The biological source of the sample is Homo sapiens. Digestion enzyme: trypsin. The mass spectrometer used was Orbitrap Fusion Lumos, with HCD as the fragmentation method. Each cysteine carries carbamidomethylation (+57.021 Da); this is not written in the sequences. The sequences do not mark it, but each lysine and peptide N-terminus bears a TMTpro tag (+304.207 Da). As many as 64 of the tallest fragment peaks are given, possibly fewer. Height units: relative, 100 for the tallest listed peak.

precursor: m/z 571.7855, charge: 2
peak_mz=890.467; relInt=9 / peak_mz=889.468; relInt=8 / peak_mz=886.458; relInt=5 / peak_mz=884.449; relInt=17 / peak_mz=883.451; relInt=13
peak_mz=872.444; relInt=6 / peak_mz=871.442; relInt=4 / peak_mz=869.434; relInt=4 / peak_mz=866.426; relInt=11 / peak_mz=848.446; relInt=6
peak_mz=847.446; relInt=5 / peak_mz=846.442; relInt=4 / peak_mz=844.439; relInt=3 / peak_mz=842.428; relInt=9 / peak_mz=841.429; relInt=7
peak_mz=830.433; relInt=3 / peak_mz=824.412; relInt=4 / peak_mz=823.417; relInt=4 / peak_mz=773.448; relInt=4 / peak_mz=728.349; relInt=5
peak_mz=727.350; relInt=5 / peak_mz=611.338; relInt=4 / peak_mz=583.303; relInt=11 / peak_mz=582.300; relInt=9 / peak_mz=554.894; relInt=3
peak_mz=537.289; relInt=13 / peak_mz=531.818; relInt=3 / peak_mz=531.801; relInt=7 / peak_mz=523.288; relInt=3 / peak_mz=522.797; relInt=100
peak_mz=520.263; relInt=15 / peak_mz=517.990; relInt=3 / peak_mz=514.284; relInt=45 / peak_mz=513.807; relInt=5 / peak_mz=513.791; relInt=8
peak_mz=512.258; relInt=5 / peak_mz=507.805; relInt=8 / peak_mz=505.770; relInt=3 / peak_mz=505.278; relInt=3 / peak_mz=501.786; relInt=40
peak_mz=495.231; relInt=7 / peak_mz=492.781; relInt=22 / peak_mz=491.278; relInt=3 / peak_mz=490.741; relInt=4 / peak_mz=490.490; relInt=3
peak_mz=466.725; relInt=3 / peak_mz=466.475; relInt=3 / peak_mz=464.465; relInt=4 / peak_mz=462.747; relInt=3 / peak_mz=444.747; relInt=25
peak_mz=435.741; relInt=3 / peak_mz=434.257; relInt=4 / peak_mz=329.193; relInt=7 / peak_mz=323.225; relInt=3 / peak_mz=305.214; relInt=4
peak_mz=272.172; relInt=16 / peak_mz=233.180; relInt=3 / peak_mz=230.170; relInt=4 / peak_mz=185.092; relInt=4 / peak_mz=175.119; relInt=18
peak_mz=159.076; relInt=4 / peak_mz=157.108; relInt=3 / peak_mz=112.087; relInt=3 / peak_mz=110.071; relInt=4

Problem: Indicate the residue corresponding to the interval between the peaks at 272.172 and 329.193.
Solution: The step is 57.021; glycine (G) has residue mass 57.021 and matches it.

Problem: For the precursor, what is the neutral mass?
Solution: 1141.556 Da, calculated as (m/z − 1.00728) × 2.

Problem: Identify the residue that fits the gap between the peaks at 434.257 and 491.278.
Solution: Difference 57.021, in line with glycine (G) (residue mass 57.021).

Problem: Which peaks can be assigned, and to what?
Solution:
112.087  R-NH3 immonium
157.108  y1-H2O
175.119  y1
272.172  y2
305.214  tag ion
329.193  y3
434.257  b1
435.741  b6-H3PO4++
491.278  b2
522.797  parent-H3PO4++
611.338  y6-H3PO4

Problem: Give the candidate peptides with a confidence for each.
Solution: EGS[Phospho]RGPR (99%)